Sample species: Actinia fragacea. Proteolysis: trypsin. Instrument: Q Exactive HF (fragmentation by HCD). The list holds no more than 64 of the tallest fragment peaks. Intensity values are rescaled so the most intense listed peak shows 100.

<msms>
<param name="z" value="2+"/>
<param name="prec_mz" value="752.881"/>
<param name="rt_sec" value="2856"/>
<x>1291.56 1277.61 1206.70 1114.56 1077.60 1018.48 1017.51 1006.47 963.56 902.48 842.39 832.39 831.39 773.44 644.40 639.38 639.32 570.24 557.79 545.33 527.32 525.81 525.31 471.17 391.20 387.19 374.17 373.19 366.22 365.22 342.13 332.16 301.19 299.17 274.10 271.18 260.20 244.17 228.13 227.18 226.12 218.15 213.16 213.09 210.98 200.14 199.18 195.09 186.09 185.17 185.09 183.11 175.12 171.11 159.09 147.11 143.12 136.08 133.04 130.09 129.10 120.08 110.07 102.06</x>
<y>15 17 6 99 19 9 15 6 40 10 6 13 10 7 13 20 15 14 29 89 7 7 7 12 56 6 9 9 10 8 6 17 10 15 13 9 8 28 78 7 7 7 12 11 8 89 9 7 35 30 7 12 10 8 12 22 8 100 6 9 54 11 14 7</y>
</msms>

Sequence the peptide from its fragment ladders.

The precursor ion (m/z 752.881, charge 2+) has a neutral mass of 1503.747 Da.

We read the y series from the C-terminus, starting from water plus a proton (19.018):
y1 147.11: +128.09 = K
y2 260.20: +113.09 = L/I
y? 545.33: +285.13 = a gap that could be E + R, or V + W
y? 644.40: +99.07 = V
y? 773.44: +129.04 = E
y? 902.48: +129.04 = E
y? 1017.51: +115.03 = D
y? 1114.56: +97.05 = P
MH+ - last y ion: 390.19 = a gap, left open

Take a proton (1.007) as the start and read the b series from the N-terminus:
b2 228.13: +227.12 = a gap that could be A + R, or L/I + N, or Q + V
b3 391.20: +163.07 = Y

These singly charged ions give only part of the sequence: {227.12}YPDEEV{285.13}LK. Any L could be I.

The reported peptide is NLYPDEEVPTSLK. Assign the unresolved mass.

NL weighs 227.127, for the gap of 227.12.
PTS weighs 285.132, for the gap of 285.13.
Its calculated mass is 1503.746 Da, and the precursor gives 1503.747.

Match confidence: 0.99
Assignments: Imm-E = 102.06 | y1-H2O = 129.10 | y1-NH3 = 130.09 | Imm-Y = 136.08 | y1 = 147.11 | internal PD-CO = 185.09 | a2 = 200.14 | internal PD = 213.09 | b2 = 228.13 | y2 = 260.20 | internal PDE = 342.13 | b3-H2O = 373.19 | b3-NH3 = 374.17 | b3 = 391.20 | internal PDEE = 471.17 | y5-H2O = 527.32 | y5 = 545.33 | y10^2 = 557.79 | internal PDEEV = 570.24 | y11^2 = 639.32 | y6 = 644.40 | y7 = 773.44 | y8 = 902.48 | y9 = 1017.51 | y10 = 1114.56